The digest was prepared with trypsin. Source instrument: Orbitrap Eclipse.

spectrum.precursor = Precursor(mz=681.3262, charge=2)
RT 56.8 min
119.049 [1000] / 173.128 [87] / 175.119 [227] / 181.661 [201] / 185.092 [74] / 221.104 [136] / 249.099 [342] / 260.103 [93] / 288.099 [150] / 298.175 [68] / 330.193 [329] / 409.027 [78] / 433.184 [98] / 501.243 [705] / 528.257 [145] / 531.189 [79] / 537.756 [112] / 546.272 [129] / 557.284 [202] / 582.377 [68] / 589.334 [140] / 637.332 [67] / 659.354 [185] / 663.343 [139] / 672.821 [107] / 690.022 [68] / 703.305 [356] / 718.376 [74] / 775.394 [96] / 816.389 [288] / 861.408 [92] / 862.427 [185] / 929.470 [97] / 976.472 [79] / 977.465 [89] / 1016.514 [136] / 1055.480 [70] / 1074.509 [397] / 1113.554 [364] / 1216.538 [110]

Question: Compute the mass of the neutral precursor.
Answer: Subtract 1.00728 from the m/z and multiply the result by 2: 1360.638 Da.

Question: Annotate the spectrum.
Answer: 175.119 y1, 501.243 y4, 703.305 y6, 816.389 y7, 929.470 y8, 1016.514 y9, 1113.554 y10, 557.284 y10^2+, 249.099 b2, 433.184 b4, 546.272 b5, 659.354 b6, 861.408 b8, 528.257 b5-18, 1055.480 b10-17, 221.104 a2, 672.821 precursor-17^2+, 185.092 int(PS), 298.175 int(PSL)

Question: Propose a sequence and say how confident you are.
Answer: (-17.03)-QHPSLLSDPNDR
Match probability: 99%
Could also be: none

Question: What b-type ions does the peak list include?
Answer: b2, b4, b5, b6 and b8.

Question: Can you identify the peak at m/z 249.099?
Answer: The m/z 249.099 peak is b2, meaning the first 2 residues (QH), charge 1+.

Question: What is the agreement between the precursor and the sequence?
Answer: The calculated m/z comes out at 681.3258, for an error of +0.5 ppm.